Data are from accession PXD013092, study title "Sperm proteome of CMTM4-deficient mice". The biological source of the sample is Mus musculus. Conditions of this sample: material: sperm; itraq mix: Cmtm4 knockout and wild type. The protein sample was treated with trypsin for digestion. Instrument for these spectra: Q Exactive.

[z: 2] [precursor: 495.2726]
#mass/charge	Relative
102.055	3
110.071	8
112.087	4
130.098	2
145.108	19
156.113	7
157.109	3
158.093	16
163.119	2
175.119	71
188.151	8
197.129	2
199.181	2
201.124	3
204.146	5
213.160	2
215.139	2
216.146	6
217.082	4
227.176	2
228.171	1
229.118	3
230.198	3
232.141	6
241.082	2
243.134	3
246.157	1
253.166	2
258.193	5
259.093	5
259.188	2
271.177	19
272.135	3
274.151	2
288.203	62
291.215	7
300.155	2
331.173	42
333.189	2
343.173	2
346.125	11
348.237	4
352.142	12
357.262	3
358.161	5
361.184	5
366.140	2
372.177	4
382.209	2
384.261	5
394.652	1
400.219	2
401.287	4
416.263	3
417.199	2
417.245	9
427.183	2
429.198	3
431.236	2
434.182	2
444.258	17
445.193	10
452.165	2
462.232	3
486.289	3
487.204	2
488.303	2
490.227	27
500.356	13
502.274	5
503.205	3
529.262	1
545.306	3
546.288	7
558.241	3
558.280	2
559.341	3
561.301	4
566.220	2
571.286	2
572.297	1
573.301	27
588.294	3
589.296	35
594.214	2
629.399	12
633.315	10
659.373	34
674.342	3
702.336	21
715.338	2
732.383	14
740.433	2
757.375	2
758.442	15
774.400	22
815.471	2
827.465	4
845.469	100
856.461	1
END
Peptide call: [+144.1021]-ADIEEIR, 0.99
Elemental formula: C39[13C]3H72N11[15N]O15; Calculated monoisotopic mass: 988.5311 Da; Bonds covered: 6 of 6; From protein: Nucleobindin-2 (Nucb2, P81117); Taxon: Mus musculus; Precursor neutral mass: 988.531 Da; Stretches of unproven order: none
Identified fragments: 102.06 [E immonium]; 112.09 [R-NH3 immonium]; 145.11 [whole tag]; 157.11 [y1-H2O]; 158.09 [y1-NH3]; 175.12 [y1]; 188.15 [a1]; 201.12 [int DI-CO]; 215.14 [int IE-CO]; 216.15 [b1]; 229.12 [int DI]; 241.08 [int EE-H2O]; 243.13 [int IE]; 259.09 [int EE]; 271.18 [y2-NH3]; 288.20 [y2]; 331.17 [b2]; 358.16 [int DIE]; 372.18 [int IEE]; 400.22 [y3-NH3]; 416.26 [a3]; 417.25 [y3]; 444.26 [b3]; 487.20 [int DIEE]; 529.26 [y4-NH3]; 545.31 [a4]; 546.29 [y4]; 573.30 [b4]; 659.37 [y5]; 702.34 [b5]; 757.38 [y6-NH3]; 774.40 [y6]